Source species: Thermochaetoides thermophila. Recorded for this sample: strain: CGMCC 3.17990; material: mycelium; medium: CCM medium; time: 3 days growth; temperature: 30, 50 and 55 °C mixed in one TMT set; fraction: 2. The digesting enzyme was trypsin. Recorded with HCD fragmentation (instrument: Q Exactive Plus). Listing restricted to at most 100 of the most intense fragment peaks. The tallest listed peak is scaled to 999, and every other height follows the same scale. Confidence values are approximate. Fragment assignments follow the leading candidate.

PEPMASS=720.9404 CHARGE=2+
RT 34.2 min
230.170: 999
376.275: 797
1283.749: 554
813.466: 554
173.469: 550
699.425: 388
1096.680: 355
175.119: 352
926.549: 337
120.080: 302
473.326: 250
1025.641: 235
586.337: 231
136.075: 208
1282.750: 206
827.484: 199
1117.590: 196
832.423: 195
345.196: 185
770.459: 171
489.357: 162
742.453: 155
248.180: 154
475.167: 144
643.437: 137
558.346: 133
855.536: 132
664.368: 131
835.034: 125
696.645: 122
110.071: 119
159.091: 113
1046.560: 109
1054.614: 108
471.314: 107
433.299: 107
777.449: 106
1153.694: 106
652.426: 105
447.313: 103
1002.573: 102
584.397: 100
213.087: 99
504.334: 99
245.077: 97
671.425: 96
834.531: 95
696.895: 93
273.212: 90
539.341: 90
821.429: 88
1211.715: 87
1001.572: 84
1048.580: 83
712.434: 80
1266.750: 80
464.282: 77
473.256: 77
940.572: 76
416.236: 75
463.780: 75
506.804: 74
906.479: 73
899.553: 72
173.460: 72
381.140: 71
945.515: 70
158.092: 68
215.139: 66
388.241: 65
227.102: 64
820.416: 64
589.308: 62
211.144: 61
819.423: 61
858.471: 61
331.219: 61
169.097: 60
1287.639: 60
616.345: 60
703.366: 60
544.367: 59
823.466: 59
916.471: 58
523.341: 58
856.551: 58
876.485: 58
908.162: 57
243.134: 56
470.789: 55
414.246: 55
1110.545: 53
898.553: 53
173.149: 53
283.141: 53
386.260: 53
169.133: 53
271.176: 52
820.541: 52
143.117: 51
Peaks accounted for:
- 175.119: y1+
- 671.425: y6+
- 742.453: y7+
- 855.536: y8+
- 1025.641: y10+
- 1096.680: y11+
- 345.196: b1+
- 416.236: b2+
- 473.256: b3+
- 586.337: b4+
- 699.425: b5+
- 770.459: b6+
- 827.484: b7+
- 940.572: b8+
- 1054.614: b9+
- 1153.694: b10+
- 1266.750: b11+
- 158.092: y1-NH3+
- 271.176: y2-NH3+
- 388.241: a2+
- 558.346: a4+
- 712.434: prec-NH3++
- 230.170: tag ion
Candidate: [TMT6plex]-DAGLIAGLNVLR
Confidence: 0.99
Mods: a TMT 6/10/11-plex tag on the N-terminus | Formula: C61[13C]4H114N17[15N]O18 | Calculated mass: 1439.8663 Da | Error: -0.0 ppm | Bonds covered: 11 of 11 | From protein: Heat shock protein 70-like protein (CTHT_0007430, G0RYP6) | Residues: 158-169 | Species: Chaetomium thermophilum